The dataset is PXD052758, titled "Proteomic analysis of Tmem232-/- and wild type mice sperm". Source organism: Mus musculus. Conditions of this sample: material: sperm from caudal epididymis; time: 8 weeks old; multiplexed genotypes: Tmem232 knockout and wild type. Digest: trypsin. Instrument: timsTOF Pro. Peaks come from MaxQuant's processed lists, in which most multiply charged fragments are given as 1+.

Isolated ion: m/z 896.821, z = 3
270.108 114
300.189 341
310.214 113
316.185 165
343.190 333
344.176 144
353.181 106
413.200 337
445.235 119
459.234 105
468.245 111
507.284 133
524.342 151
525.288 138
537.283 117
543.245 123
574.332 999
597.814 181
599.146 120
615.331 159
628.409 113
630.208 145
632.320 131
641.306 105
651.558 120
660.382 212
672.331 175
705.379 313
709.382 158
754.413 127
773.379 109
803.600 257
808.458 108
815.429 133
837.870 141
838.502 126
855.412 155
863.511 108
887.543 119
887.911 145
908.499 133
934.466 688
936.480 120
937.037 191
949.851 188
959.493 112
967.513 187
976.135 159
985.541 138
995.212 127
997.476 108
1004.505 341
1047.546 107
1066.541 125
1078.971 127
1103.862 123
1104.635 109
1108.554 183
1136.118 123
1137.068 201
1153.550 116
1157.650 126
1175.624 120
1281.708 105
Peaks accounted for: y5 (574.332), y6 +M (705.379), y8 +TQ (934.466), y9 +L (1047.546), y10 +Q (1175.624), b3 +SVL (300.189), b8 (754.413), b10 +YS (1004.505), y7-H2O (815.429), y8-NH3^2 (459.234), y17-NH3^2 (959.493), internal PVL (310.214)
ID: SVLTQPGAYSPVLISQLTQMASQLR - fairly high, 90%
Modifications: none
Monoisotopic mass: 2687.4316 Da
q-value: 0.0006
Protein's organism: Mus musculus
Neutral mass: 2687.441 Da
Order not fixed by the main ion series: S1-L3, T4-A8, Y9-S10, P11-S15, T18-Q19, A21-R25